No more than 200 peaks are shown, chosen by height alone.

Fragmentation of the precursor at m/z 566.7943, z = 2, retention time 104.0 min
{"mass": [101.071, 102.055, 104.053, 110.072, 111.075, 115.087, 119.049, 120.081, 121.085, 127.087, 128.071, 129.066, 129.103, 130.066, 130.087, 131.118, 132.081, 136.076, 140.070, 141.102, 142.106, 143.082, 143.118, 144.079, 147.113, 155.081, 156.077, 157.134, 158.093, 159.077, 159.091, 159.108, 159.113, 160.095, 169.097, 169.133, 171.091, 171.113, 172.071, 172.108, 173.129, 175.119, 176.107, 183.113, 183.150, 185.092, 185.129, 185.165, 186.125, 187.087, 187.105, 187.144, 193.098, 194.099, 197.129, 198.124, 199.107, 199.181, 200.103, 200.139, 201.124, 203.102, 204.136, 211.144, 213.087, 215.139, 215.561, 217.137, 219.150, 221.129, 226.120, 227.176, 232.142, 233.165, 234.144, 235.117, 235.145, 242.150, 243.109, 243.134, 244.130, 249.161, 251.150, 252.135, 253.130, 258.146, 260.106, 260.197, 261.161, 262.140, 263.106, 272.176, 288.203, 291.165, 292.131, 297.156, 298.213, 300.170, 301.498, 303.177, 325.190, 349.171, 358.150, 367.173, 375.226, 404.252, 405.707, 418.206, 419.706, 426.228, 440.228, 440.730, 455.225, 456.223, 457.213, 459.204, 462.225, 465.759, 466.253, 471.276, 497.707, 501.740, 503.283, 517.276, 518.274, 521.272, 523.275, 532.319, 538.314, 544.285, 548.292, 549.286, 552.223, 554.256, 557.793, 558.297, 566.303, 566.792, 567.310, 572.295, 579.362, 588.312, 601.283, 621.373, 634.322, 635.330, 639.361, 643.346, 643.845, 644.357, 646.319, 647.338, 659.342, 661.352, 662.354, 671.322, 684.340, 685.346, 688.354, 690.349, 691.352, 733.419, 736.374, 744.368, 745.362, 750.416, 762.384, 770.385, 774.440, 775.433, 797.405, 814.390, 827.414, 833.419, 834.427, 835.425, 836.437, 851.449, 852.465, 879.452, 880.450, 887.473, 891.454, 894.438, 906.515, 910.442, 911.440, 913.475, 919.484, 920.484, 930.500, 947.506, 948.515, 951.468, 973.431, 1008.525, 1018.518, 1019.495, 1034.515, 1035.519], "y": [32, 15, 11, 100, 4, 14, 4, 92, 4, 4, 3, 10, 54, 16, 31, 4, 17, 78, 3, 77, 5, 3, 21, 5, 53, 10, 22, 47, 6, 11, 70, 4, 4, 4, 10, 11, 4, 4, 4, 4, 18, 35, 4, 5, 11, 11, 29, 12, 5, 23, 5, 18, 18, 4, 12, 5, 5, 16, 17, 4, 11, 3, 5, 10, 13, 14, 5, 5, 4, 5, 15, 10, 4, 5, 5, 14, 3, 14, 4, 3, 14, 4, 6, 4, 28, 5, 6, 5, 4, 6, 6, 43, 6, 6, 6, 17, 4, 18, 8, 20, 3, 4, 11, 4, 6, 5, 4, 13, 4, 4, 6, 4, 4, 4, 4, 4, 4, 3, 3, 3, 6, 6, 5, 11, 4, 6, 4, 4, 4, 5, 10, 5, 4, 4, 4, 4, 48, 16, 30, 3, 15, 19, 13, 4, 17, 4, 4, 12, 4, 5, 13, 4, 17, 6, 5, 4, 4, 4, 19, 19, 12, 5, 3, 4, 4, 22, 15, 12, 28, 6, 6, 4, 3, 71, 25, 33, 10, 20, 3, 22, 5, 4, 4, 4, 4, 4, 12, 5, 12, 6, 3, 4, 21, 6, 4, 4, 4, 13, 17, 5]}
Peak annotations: 833.419 (y7) | 159.091 (Imm-W) | 129.103 (y1-H2O) | 147.113 (y1) | 272.176 (a2) | 101.071 (Imm-Q) | 130.087 (y1-NH3) | 834.427 (y7 13C) | 300.170 (b2) | 634.322 (y5) | 566.792 (parent 2+) | 762.384 (y6) | 244.130 (y2-H2O) | 1019.495 (y8) | 104.053 (Imm-M) | 375.226 (y3) | 501.740 (y8-NH3 2+) | 262.140 (y2) | 503.283 (y4) | 745.362 (y6-NH3) | 558.297 (parent-H2O 2+ 13C) | 744.368 (y6-H2O) | 635.330 (y5 13C) | 160.095 (Imm-W 13C) | 557.793 (parent-H2O 2+)
Sequence: LWAQMQIDK (99%)
Modifications: none
Calculated monoisotopic mass: 1131.5747 Da
Precursor error: -0.5 ppm
Share of listed intensity explained: 22%
Precursor neutral mass: 1131.574 Da
Residues whose order the peaks leave open: none

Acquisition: Sample details: organism: Gallus gallus; fraction: high-pH fraction 7. The digestion used trypsin. Mass spectrometer: Q Exactive. Fragmentation method: HCD.